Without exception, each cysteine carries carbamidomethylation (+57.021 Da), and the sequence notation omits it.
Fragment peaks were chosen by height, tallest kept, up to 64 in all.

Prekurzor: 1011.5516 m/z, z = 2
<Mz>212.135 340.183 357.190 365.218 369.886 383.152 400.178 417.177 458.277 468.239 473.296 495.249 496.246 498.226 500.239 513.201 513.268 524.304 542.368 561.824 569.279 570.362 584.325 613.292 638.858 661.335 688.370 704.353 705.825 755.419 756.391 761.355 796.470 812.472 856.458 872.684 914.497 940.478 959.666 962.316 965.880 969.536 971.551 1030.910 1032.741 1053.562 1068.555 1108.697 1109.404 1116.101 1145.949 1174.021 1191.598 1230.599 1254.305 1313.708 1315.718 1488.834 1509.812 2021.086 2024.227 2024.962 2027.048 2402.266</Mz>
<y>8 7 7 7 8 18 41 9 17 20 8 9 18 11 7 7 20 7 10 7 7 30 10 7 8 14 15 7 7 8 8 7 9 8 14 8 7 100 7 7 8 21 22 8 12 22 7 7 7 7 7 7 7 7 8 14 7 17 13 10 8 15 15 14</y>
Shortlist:
  GNLDIPVLFIPSTMTLYK (high, 90%)
Molecular formula: C95H152N20O26S
Monoisotopic mass: 2021.0907 Da
Matched intensity: 42%
Bond coverage: 7 of 17
Precursor neutral mass: 2021.089 Da
Explained peaks: 940.478 is y8, 400.178 is b4, 570.362 is int. PVLFI, 1053.562 is y9, 969.536 is b9, 513.268 is b5, 496.246 is b5-NH3, 383.152 is b4-NH3, 1313.708 is y11, 1509.812 is y13, 495.249 is b5-H2O, 417.177 is int. PSTM, 755.419 is y13^2, 756.391 is y6, 524.304 is y4

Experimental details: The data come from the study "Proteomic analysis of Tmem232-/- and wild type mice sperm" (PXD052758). Species sampled: Mus musculus. Sample details: material: sperm from caudal epididymis; time: 8 weeks old; multiplexed genotypes: Tmem232 knockout and wild type. enzyme=trypsin. Analysis was carried out on timsTOF Pro. Fragment peaks have been charge-reduced to 1+ wherever their charge could be determined.